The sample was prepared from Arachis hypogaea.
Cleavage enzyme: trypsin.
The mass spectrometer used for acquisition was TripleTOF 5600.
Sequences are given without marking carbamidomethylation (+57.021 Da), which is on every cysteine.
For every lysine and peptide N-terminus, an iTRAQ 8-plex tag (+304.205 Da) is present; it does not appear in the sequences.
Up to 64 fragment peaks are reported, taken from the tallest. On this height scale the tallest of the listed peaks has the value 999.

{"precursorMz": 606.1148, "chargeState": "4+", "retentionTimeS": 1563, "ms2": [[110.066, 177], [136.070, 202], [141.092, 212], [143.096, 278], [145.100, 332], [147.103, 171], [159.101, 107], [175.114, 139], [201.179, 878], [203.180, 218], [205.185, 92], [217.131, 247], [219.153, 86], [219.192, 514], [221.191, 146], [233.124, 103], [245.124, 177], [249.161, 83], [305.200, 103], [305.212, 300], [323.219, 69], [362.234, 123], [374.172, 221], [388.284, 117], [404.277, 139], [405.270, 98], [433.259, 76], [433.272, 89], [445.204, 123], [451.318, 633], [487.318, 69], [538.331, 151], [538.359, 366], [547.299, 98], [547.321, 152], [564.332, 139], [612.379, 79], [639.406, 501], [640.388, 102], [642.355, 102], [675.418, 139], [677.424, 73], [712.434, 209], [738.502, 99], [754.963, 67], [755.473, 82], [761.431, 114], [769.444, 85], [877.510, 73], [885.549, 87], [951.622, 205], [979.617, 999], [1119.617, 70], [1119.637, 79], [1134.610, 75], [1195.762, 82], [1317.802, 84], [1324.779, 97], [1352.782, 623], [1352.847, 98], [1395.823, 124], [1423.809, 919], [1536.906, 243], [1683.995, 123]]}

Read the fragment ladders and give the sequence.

Precursor m/z 606.1148 at 4+ works out to 2420.430 Da neutral mass.

y series | from C-terminus | start H2O + H+ (19.018):
y1 451.318: +432.300 = K(+304.21)
y2 538.359: +87.041 = S
y3 639.406: +101.047 = T
y5 885.549: +246.143 = a gap (could be F + V, in either order)
What is left from the last y ion to MH+: 1535.89 = a stretch that the mass alone does not identify

The b series is read from the N-terminus and starts from a proton (1.007):
b1 362.234: +361.227 = G with the terminal +304.21
b2 433.272: +71.038 = A
b3 547.321: +114.049 = N
b4 979.617: +432.296 = K(+304.21)
b ion 1352.782: +373.165 = a stretch that the mass alone does not identify
b ion 1423.809: +71.027 = A
b ion 1536.906: +113.097 = L/I

What the steps support is GANK{373.165}AL{246.143}TSK; they leave the rest open. L stands for leucine or isoleucine, which have the same mass.

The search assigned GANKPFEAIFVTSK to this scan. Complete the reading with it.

Gap 373.165 -> PFE (373.164)
Gap 246.143 -> FV (246.137)
Its calculated mass is 2420.420 Da, and the precursor gives 2420.430.

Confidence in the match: 99%
Assignments:
305.212	cleaved tag
362.234	b1
374.172	int. PFE
405.270	a2
433.272	b2
451.318	y1
538.359	y2
547.321	b3
612.379	b6^2
639.406	y3
885.549	y5
951.622	a4
979.617	b4
1352.782	b7
1395.823	a8
1423.809	b8
1536.906	b9
1683.995	b10